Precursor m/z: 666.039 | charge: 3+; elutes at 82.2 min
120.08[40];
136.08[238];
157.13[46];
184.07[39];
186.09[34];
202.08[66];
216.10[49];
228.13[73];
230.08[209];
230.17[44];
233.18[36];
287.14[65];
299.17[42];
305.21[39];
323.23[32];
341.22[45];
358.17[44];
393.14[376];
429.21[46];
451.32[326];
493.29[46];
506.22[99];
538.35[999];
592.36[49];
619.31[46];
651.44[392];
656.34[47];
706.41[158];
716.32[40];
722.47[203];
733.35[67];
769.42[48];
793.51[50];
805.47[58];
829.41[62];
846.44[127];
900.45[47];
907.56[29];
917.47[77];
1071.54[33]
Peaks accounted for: y1 +K[TMTpro] = 451.32, y2 +S = 538.35, y3 +I = 651.44, y4 +A = 722.47, y5 +A = 793.51, y6 +N = 907.56, b2 +ND = 230.08, b3 +Y = 393.14, b4 +L = 506.22, b5 +L = 619.31, b6 +N = 733.35, b7 +L = 846.44, b8 +A = 917.47, b6-NH3 = 716.32, b7-NH3 = 829.41, b8-NH3 = 900.45, b10-H2O = 1071.54, a2 = 202.08, int. NA = 186.09, int. TN = 216.10, int. LN = 228.13, int. ATN = 287.14, int. NLA = 299.17, int. LLN = 341.22, int. AATN = 358.17, immonium Y = 136.08, tag ion = 305.21
Call: NDYLLNLAATNAAISK[TMTpro]
Assignment confidence: very high, 99%
Elemental formula: C82[13C]7H147N21[15N]2O28
Explained intensity: 85%
Taxon: Rattus norvegicus

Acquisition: Sample origin: Rattus norvegicus. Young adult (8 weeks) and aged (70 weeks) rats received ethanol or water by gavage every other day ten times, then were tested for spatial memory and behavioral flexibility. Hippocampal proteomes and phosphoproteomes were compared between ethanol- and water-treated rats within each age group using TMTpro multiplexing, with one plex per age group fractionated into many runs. Sample details: material: hippocampus; time: aged (70 weeks old at start); tmt mix: ethanol gavage and water gavage rats; fraction: 3. Digestion was done with trypsin. The instrument used was Q Exactive HF.